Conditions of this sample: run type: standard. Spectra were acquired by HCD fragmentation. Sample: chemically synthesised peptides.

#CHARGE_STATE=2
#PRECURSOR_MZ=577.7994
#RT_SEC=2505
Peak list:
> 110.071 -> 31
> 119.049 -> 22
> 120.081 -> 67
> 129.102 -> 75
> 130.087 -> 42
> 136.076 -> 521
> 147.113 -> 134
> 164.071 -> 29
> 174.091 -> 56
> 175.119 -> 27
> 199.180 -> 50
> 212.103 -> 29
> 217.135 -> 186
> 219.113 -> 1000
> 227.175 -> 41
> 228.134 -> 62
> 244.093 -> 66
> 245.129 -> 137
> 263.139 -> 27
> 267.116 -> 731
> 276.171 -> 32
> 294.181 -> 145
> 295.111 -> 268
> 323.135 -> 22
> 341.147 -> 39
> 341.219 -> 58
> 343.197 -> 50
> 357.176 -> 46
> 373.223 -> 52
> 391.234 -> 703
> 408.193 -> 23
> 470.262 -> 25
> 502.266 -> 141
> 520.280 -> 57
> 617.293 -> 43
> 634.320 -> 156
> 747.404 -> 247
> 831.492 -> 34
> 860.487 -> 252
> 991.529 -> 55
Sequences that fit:
1. YMILNEPFK (prob. 0.99)
Modifications: none
Molecular formula: C55H83N11O14S
Calculated monoisotopic mass: 1153.5842 Da
Mass error: +0.1 ppm
Intensity explained: 77%
Measured neutral mass: 1153.584 Da
Identified fragments: a2 (267.116), y3 (391.234), Imm-Y (136.076), b2 (295.111), y7 (860.487), y6 (747.404), int PF-28 (217.135), y5 (634.320), y2 (294.181), y4-18 (502.266), int PF (245.129), y1 (147.113), y1-18 (129.102), Imm-F (120.081), int NE (244.093), int LN (228.134), int ILN (341.219), y4 (520.280), y8 (991.529), y3-18 (373.223), int IL-28 (199.180), int LNE (357.176), y5-17 (617.293), y1-17 (130.087), int IL (227.175), int NEP (341.147), y2-18 (276.171), int ILNE (470.262), b3 (408.193), int NEP-18 (323.135)